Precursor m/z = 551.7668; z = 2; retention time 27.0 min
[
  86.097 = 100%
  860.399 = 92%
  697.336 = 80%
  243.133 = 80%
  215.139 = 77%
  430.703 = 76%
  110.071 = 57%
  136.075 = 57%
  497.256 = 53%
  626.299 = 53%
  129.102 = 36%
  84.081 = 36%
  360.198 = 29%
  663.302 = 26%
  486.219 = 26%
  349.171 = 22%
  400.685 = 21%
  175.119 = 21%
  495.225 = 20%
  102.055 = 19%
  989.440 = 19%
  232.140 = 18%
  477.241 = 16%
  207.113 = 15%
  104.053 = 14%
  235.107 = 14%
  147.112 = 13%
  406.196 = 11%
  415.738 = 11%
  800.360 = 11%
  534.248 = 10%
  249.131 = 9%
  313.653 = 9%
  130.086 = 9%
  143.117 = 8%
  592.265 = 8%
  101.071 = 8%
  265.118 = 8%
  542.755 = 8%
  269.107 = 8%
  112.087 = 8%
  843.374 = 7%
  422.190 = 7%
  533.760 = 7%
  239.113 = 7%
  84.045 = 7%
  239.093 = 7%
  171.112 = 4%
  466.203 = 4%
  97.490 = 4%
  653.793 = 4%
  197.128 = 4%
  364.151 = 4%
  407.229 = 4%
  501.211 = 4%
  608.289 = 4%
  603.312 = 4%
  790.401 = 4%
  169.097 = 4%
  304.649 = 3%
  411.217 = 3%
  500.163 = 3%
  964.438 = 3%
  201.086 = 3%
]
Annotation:
m/z 175.119: y1
m/z 232.140: y2
m/z 360.198: y3
m/z 497.256: y4
m/z 249.131: y4 2+
m/z 626.299: y5
m/z 313.653: y5 2+
m/z 697.336: y6
m/z 349.171: y6 2+
m/z 860.399: y7
m/z 430.703: y7 2+
m/z 989.440: y8
m/z 495.225: y8 2+
m/z 243.133: b2
m/z 406.196: b3
m/z 608.289: y5-H2O
m/z 304.649: y5-H2O 2+
m/z 843.374: y7-NH3
m/z 422.190: y7-NH3 2+
m/z 486.219: y8-H2O 2+
m/z 215.139: a2
m/z 542.755: prec-H2O 2+
m/z 201.086: AE internal
m/z 207.113: YA-CO internal
m/z 235.107: YA internal
m/z 364.151: EYA internal
m/z 466.203: AEHQ internal
m/z 501.211: YAEH internal
m/z 84.045: imm(E-H2O)
m/z 86.097: imm(L/I)
m/z 101.071: imm(Q)
m/z 102.055: imm(E)
m/z 110.071: imm(H)
m/z 112.087: imm(R-NH3)
m/z 136.075: imm(Y)
Rank 1: LEYAEHQGR (very high, 99%)
Modified residues: none; Chemical formula: C47H71N15O16; Theoretical neutral mass: 1101.5203 Da; Share of listed intensity explained: 78%; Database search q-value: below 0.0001; Precursor neutral mass: 1101.519 Da; Residues the ladder does not order: none

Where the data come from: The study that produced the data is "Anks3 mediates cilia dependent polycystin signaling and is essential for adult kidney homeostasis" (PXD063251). In terms of species, the sample is from Mus musculus. Sample details: strain: Pkd1 flox/flox; Pax8rtTA; TetOCre; material: primary kidney cell culture; extract: anti-Anks3 immunoprecipitate, 75 kDa gel band. The protease here was trypsin. MS instrument: Q Exactive Plus.